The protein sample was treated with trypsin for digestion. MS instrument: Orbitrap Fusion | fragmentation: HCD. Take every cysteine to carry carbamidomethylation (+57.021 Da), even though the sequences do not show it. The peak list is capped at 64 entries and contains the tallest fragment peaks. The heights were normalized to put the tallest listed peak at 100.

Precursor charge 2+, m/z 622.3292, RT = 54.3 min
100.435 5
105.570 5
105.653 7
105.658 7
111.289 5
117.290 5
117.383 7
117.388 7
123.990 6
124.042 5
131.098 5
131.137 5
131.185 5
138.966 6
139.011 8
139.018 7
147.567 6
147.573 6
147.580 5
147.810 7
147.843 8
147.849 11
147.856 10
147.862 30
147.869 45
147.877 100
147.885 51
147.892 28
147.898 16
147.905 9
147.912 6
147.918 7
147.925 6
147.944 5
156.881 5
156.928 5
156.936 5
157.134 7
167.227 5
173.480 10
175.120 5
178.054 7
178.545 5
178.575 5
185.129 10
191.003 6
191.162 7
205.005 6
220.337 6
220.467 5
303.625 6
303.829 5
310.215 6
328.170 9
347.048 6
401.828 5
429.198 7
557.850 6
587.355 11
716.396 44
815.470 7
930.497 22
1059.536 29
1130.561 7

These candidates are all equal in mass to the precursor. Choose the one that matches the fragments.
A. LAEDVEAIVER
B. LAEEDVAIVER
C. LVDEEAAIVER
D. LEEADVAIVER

A, sequence LAEDVEAIVER.

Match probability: 99%
Marked peaks: 716.40 is y6, 1059.54 is y9, 930.50 is y8, 587.36 is y5, 185.13 is b2, 429.20 is b4, 157.13 is a2, 1130.56 is y10, 815.47 is y7, 175.12 is y1